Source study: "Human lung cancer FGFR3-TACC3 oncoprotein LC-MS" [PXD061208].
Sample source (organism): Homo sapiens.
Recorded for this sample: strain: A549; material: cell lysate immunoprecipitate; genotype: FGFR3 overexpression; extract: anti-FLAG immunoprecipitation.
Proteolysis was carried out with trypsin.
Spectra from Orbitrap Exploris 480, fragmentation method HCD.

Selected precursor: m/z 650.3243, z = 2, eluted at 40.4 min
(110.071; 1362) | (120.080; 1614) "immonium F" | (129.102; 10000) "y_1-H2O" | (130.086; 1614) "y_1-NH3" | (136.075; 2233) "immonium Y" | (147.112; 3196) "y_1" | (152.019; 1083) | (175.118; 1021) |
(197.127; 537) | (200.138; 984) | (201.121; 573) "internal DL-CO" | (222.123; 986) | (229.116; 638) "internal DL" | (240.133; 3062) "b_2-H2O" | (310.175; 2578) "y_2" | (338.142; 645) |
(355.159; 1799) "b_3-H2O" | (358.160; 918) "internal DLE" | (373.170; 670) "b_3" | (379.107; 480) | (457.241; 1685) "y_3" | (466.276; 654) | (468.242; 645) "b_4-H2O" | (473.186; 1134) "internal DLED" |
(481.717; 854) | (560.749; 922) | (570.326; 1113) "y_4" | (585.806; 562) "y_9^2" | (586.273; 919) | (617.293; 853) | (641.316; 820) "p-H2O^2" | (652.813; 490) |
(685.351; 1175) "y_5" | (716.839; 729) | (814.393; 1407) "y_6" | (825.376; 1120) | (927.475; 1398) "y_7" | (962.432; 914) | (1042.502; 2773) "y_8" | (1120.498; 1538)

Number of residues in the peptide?
Number of residues: 10.

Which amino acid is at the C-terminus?
That is lysine (K).

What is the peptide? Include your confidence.
EKDLEDLFYK (99%)

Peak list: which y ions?
y1, y2, y3, y4, y5, y6, y7, y8 and y9.

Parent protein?
Serine/arginine-rich splicing factor 9 (SRSF9, Q13242), residues 27 to 36.